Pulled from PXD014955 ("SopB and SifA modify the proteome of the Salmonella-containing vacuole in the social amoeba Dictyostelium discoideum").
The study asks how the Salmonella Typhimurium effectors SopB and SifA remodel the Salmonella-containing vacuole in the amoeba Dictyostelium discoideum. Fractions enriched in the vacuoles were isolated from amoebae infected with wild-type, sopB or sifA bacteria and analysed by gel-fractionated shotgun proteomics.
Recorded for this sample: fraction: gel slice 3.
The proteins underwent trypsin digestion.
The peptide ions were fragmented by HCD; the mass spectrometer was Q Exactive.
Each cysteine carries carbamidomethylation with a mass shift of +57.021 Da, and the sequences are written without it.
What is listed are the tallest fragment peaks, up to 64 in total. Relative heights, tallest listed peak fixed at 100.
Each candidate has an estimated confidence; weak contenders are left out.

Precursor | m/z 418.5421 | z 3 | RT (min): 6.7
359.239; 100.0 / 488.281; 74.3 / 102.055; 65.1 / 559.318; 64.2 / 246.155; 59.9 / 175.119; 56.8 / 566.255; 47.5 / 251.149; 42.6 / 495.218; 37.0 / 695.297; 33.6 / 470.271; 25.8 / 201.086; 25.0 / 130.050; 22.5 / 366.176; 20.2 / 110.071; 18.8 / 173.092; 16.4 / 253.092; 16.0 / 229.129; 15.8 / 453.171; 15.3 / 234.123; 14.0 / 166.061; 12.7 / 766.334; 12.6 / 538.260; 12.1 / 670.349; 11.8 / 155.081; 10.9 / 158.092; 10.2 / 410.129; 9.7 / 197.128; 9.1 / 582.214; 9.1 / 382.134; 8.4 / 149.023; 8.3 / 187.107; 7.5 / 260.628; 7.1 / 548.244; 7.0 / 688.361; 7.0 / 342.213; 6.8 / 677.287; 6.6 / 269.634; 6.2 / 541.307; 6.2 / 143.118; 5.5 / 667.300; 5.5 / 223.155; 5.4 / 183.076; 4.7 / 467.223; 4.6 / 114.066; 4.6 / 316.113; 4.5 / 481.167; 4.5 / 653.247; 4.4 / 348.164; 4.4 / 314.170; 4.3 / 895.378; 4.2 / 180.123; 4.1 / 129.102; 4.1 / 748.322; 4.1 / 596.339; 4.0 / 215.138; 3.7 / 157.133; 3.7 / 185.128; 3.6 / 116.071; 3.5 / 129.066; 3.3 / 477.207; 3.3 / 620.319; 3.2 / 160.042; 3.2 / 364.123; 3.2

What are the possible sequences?
- IHDEAQ[Deamidated]AELAR [near certain]

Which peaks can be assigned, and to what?
y1 (175.119), y2 (246.155), y3 (359.239), y3++ (180.123), y4 (488.281), y5 (559.318), y6 (688.361), b2 (251.149), b3 (366.176), b4 (495.218), b5 (566.255), b6 (695.297), b7 (766.334), b8 (895.378), y1-NH3 (158.092), y2-NH3 (229.129), y3-NH3 (342.213), y4-H2O (470.271), y5-H2O (541.307), y6-H2O (670.349), b3-H2O (348.164), b4-H2O (477.207), b5-H2O (548.244), b6-H2O (677.287), b7-H2O (748.322), a2 (223.155), a4 (467.223), a5 (538.260), a6 (667.300), int LA-CO (157.133), int EA-CO (173.092), int EA-H2O (183.076), int LA (185.128), int EA (201.086), int HD (253.092), int AEL (314.170), int DEA (316.113), int HDE-H2O (364.123), int HDE (382.134), int HDEA (453.171), imm. E (102.055), imm. H (110.071)

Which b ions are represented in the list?
b2, b3, b4, b5, b6, b7 and b8.

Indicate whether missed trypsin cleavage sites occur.
No missed sites.

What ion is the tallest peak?
The ion observed at m/z 359.239 is y3. It represents the last 3 residues (LAR), charge 1+.

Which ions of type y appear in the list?
y1, y2, y3, y4, y5 and y6.